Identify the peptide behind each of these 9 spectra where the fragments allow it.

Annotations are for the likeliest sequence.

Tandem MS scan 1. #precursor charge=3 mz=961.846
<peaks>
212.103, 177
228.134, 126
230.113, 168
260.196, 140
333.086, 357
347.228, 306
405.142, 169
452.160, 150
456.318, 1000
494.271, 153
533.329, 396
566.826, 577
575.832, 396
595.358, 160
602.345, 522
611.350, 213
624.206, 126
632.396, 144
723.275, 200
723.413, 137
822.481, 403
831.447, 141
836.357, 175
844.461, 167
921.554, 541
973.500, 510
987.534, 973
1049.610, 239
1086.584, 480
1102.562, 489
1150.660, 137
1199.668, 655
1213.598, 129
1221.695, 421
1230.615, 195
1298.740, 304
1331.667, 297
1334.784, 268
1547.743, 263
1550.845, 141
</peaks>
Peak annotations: no ion series assigned
Rank 1: no confident match
Observed mass: 2882.516 Da

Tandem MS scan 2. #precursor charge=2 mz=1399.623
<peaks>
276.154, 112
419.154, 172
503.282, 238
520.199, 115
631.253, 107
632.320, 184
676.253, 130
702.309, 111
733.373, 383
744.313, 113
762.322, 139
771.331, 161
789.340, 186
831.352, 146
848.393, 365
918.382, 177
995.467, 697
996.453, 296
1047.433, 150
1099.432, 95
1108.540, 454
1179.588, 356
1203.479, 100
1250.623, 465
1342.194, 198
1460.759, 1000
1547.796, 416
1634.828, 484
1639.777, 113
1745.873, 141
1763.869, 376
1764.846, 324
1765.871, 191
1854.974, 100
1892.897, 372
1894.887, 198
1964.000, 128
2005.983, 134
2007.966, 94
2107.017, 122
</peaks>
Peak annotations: no ion series assigned
Rank 1: not identified
Observed mass: 2797.231 Da

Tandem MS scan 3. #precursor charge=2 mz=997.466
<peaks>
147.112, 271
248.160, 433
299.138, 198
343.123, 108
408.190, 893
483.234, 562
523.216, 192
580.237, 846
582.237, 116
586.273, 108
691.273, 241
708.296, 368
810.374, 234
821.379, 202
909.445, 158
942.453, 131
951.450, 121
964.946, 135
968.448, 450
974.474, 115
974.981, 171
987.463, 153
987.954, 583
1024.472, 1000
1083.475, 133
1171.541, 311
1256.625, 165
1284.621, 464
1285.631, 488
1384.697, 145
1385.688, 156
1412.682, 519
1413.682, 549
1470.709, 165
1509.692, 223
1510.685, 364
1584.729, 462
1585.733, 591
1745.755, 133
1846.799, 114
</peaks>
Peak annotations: no ion series assigned
Rank 1: no reliable match
Observed mass: 1992.917 Da

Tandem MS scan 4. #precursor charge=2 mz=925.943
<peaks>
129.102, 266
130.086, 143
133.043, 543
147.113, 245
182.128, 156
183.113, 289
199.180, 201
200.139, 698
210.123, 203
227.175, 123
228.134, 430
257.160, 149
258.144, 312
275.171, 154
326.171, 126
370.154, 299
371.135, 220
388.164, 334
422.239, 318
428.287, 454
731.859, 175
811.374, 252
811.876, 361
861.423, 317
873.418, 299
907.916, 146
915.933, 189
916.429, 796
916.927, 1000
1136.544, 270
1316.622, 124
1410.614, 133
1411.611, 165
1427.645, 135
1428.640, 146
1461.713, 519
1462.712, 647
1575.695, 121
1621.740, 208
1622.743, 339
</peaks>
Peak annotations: no ion series assigned
Rank 1: no confident match
Observed mass: 1849.871 Da

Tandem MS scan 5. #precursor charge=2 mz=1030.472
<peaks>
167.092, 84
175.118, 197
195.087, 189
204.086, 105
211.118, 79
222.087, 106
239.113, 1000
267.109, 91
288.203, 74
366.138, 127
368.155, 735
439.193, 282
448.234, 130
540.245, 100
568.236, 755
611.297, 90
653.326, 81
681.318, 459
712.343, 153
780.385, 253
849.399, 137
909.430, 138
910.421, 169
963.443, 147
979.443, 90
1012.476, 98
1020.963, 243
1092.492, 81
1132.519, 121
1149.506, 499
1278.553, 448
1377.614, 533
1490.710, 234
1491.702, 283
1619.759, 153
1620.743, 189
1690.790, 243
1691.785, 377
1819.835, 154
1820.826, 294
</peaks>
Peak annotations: no ion series assigned
Rank 1: unidentified
Observed mass: 2058.929 Da

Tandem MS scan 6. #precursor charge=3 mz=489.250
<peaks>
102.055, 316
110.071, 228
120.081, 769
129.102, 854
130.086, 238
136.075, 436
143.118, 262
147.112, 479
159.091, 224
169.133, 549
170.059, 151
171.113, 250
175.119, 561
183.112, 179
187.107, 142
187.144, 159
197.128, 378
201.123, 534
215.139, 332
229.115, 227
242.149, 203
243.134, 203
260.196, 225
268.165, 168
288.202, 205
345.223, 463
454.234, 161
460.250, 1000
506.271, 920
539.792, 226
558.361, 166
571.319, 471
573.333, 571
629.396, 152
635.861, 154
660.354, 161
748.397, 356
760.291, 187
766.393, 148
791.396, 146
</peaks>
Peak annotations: no ion series assigned
Rank 1: unknown
Observed mass: 1464.728 Da

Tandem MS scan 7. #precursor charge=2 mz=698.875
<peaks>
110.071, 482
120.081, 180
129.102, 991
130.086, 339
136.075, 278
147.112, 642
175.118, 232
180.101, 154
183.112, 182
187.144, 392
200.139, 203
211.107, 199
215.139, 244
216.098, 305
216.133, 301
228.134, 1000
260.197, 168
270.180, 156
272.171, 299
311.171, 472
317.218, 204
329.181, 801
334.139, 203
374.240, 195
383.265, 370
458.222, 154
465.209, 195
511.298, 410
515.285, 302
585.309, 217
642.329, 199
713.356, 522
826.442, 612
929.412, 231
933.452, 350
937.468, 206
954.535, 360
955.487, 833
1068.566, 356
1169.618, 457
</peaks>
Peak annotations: no ion series assigned
Rank 1: no peptide assigned
Observed mass: 1395.735 Da

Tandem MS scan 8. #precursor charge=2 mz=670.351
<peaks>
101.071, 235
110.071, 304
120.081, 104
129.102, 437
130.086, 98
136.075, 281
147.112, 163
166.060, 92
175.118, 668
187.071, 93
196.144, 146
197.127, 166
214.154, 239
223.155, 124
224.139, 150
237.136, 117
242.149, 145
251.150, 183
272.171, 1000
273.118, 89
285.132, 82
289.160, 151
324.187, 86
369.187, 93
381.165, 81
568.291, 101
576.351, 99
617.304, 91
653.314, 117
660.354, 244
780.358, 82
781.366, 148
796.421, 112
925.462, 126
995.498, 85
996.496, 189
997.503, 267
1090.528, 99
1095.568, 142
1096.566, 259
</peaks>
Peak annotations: no ion series assigned
Rank 1: no reliable match
Observed mass: 1338.687 Da

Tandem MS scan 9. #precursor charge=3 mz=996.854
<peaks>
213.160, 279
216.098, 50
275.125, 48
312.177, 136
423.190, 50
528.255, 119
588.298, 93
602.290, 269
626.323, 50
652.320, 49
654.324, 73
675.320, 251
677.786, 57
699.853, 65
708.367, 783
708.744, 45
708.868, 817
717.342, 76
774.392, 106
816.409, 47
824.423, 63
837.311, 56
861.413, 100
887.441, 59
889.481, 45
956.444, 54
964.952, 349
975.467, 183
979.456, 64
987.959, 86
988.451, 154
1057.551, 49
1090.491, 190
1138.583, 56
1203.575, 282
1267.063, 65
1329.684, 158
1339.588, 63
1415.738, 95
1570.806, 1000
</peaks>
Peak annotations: no ion series assigned
Rank 1: no peptide assigned
Observed mass: 2987.540 Da

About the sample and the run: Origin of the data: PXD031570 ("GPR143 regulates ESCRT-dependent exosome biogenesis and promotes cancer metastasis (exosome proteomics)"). Taxonomy: Homo sapiens. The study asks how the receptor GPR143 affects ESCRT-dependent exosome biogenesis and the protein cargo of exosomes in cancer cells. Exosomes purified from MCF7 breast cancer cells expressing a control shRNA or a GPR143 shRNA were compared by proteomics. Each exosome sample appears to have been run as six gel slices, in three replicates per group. Instrument of acquisition: Q Exactive.